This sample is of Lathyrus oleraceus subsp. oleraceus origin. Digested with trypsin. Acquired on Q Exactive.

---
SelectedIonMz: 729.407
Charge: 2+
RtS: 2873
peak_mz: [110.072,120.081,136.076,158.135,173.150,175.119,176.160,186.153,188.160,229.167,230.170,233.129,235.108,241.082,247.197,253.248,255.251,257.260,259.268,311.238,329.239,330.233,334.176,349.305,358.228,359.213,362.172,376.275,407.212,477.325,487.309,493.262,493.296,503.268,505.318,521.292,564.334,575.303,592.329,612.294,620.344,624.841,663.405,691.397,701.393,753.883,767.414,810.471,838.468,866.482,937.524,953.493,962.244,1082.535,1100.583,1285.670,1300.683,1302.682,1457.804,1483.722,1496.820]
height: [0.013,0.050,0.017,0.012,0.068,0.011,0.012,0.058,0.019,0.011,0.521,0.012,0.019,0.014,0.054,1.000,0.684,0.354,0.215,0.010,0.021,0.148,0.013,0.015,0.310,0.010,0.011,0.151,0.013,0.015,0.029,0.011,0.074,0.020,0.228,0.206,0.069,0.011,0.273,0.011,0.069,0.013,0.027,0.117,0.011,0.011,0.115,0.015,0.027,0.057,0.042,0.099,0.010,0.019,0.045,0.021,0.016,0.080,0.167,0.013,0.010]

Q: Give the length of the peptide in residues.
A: A total of 8 residues.

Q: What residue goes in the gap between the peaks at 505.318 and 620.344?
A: Gap 115.026: aspartate (D), residue mass 115.027.

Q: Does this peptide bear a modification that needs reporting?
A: Yes. Modification entry: a TMT 6/10/11-plex tag on the N-terminus and a TMT 6/10/11-plex tag on K8.

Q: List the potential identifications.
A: [+229.1629]-QYAVFDEK[+229.1629]
Probability: 99%

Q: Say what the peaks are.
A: F immonium = 120.081 | Y immonium = 136.076 | tag ion = 230.170 | a1 = 330.233 | internal YAV = 334.176 | b1 = 358.228 | internal VFD = 362.172 | y1 = 376.275 | y2-H2O = 487.309 | a2 = 493.296 | y2 = 505.318 | b2 = 521.292 | a3 = 564.334 | b3-NH3 = 575.303 | b3 = 592.329 | y3 = 620.344 | a4 = 663.405 | b4 = 691.397 | y4 = 767.414 | a5 = 810.471 | b5 = 838.468 | y5 = 866.482 | y6 = 937.524 | b6 = 953.493 | b7 = 1082.535 | y7 = 1100.583 | parent = 1457.804

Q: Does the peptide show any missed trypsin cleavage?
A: None present.

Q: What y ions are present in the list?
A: y1, y2, y3, y4, y5, y6 and y7.

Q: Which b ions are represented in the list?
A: b1, b2, b3, b4, b5, b6 and b7.

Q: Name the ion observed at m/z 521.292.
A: The peak at m/z 521.292 is assigned to b2, which represents the first 2 residues (QY), charge 1+.